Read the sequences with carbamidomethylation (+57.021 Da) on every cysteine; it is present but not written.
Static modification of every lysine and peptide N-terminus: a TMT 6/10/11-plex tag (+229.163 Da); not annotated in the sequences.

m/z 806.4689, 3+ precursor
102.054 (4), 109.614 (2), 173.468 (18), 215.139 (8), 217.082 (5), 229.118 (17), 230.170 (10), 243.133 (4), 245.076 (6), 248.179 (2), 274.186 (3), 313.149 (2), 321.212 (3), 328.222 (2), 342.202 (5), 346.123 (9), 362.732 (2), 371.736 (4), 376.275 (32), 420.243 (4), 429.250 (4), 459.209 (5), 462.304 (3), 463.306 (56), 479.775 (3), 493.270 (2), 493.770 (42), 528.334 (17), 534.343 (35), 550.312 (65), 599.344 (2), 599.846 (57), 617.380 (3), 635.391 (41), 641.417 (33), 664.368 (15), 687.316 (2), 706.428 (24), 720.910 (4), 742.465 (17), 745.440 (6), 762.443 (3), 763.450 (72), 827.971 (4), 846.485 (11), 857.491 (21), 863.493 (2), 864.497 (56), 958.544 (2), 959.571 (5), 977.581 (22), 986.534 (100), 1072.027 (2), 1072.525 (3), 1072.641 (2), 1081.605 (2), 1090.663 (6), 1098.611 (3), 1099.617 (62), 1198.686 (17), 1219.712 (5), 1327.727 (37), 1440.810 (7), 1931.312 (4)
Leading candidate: QAVITN(deam)ELVEIITGATASK - high, 99%
PTMs: deamidation on N6 | Calculated monoisotopic mass: 2416.3831 Da | Precursor mass error: +0.8 ppm | Backbone bonds with an ion: 16 of 18 | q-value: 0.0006 | Protein match: ATP synthase subunit gamma (CTHT_0057740, G0SCM3) | Position in protein: 278-296 | Protein's organism: Chaetomium thermophilum | Precursor neutral mass: 2416.385 Da | Stretches of unproven order: Q1-V3
Assigned peaks:
102.054 4 imm(E)
109.614 2 ?
173.468 18 ?
215.139 8 internal IT
217.082 5 internal TN(deam)
229.118 17 internal VE
230.170 10 whole tag
243.133 4 internal EL
245.076 6 internal N(deam)E
248.179 2 ?
274.186 3 ?
313.149 2 ?
321.212 3 ?
328.222 2 internal IIT
342.202 5 internal ELV
346.123 9 internal TN(deam)E
362.732 2 ?
371.736 4 ?
376.275 32 y1
420.243 4 ?
429.250 4 ?
459.209 5 internal ITN(deam)E
462.304 3 ?
463.306 56 y2
479.775 3 ?
493.270 2 ?
493.770 42 ?
528.334 17 b3
534.343 35 y3
550.312 65 ?
599.344 2 ?
599.846 57 ?
617.380 3 y4-H2O
635.391 41 y4
641.417 33 b4
664.368 15 ?
687.316 2 ?
706.428 24 y5
720.910 4 ?
742.465 17 b5
745.440 6 y6-H2O
762.443 3 ?
763.450 72 y6
827.971 4 ?
846.485 11 y7-H2O
857.491 21 b6
863.493 2 ?
864.497 56 y7
958.544 2 a7
959.571 5 y8-H2O
977.581 22 y8
986.534 100 b7
1072.027 2 ?
1072.525 3 ?
1072.641 2 ?
1081.605 2 b8-H2O
1090.663 6 y9
1098.611 3 ?
1099.617 62 b8
1198.686 17 b9
1219.712 5 y10
1327.727 37 b10
1440.810 7 b11
1931.312 4 ?

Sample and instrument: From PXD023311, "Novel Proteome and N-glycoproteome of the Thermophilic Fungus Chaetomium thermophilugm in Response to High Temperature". This sample is of Thermochaetoides thermophila origin. Experimental condition: strain: CGMCC 3.17990; material: mycelium; medium: CCM medium; time: 3 days growth; temperature: 30, 50 and 55 °C mixed in one TMT set; fraction: 8. The sample was digested using trypsin. Which instrument and fragmentation? Q Exactive Plus and HCD.